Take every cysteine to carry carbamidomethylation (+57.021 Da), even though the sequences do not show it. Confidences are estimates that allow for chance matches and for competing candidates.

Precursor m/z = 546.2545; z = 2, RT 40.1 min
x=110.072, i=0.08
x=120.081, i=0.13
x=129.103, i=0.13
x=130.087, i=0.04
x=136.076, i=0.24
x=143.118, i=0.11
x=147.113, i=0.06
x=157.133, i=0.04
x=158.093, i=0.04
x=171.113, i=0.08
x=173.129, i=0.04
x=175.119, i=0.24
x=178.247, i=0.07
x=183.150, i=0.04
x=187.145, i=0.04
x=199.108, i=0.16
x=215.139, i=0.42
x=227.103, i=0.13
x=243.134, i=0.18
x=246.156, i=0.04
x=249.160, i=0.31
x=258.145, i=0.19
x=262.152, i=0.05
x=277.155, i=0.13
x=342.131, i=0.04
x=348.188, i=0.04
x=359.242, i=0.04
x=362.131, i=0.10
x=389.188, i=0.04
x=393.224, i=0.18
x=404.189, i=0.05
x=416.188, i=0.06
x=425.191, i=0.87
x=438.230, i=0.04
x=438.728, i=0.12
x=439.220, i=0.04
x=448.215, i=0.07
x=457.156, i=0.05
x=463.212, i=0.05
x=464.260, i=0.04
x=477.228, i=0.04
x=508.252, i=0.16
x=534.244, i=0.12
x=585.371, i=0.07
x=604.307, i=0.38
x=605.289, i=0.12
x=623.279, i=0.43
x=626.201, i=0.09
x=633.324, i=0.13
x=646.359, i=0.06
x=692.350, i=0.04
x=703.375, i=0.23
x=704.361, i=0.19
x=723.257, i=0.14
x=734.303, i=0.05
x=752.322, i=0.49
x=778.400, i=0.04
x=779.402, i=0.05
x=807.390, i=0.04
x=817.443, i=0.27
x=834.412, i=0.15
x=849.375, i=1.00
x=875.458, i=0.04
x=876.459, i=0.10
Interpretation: LEPEDDFAR, high, 99%
PTMs: none; Theoretical neutral mass: 1090.4931 Da; Precursor mass error: +1.2 ppm; Explained intensity: 50%; Bonds covered: 7 of 8; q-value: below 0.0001; Observed mass: 1090.494 Da; Order not shown by the fragments: L1-E2
Peak assignments: 120.081 is imm. F, 158.093 is y1-NH3, 175.119 is y1, 199.108 is int EP-CO, 215.139 is a2, 227.103 is int EP, 243.134 is b2, 246.156 is y2, 342.131 is int PED, 393.224 is y3, 416.188 is y7-H2O^2+, 425.191 is y7^2+, 457.156 is int PEDD, 508.252 is y4, 623.279 is y5, 752.322 is y6, 849.375 is y7
Probable co-eluting peptide: SGLMVGVGESR [z=2] - 258.145 is b3, 262.152 is y2, 389.188 is b4, 448.215 is y4, 604.307 is y6, 703.375 is y7, 834.412 is y8

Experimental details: Derived from Moorella thermoacetica ATCC 39073. Sample conditions: strain: ATCC 39073. The digestion used trypsin. Instrument = Orbitrap Fusion Lumos; fragmentation = HCD.